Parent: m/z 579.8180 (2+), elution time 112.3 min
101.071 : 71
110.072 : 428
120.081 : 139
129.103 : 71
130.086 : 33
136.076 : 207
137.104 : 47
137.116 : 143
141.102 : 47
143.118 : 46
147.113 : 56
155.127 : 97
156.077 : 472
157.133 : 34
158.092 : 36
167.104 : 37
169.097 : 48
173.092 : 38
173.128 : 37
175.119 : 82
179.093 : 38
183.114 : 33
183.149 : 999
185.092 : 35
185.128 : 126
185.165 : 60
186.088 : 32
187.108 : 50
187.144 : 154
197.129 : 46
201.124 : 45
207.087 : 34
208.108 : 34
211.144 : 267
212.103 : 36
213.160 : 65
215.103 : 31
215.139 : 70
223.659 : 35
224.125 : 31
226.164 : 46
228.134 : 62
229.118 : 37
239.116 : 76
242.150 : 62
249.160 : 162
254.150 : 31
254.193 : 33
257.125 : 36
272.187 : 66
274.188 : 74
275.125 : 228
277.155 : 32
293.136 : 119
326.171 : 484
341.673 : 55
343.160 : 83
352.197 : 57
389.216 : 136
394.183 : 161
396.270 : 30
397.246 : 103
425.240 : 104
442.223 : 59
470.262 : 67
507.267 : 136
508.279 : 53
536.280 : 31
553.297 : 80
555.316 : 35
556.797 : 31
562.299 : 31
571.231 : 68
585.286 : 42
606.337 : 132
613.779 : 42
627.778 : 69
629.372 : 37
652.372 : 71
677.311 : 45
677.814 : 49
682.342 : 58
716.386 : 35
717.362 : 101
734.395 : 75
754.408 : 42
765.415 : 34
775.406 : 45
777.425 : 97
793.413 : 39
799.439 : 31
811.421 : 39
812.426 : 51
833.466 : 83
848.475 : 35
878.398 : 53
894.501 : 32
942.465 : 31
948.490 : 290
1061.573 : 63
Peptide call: PIDVQVITHH
Confidence: confident
Competing matches: none close
Modifications: none
Elemental formula: C52H83N15O15
Precursor mass error: +1.8 ppm
Matched intensity: 59%
Protein match: Actin-related protein 3 (ACTR3, P61158)
Position in protein: 362-371
Organism: Homo sapiens
Order not fixed by the main ion series: none
Peak identities:
imm Q	101.071
imm H	110.072
y1	156.077
a2	183.149
internal VI-CO	185.165
internal DV-CO	187.108
internal IT-CO	187.144
internal IT-H2O	197.129
internal ID-CO	201.124
b2	211.144
internal VI	213.160
internal DV	215.103
internal IT	215.139
internal VQ	228.134
internal ID	229.118
internal TH	239.116
y2-H2O	275.125
y2	293.136
b3	326.171
internal DVQ	343.160
internal ITH	352.197
y3	394.183
a4	397.246
b4	425.240
y4	507.267
b5	553.297
y5	606.337
b6	652.372
y6-H2O	716.386
y6-NH3	717.362
y6	734.395
y7	833.466
y8	948.490
y9	1061.573

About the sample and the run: Sample species: Homo sapiens. The sample: material: formalin-fixed paraffin-embedded tumor tissue; clinical group: diffuse large B-cell lymphoma; mixed: patient tumor and super-SILAC cell line standard; extract: tryptic peptides, strong anion exchange fractionation. Tandem mass spectra were obtained by HCD.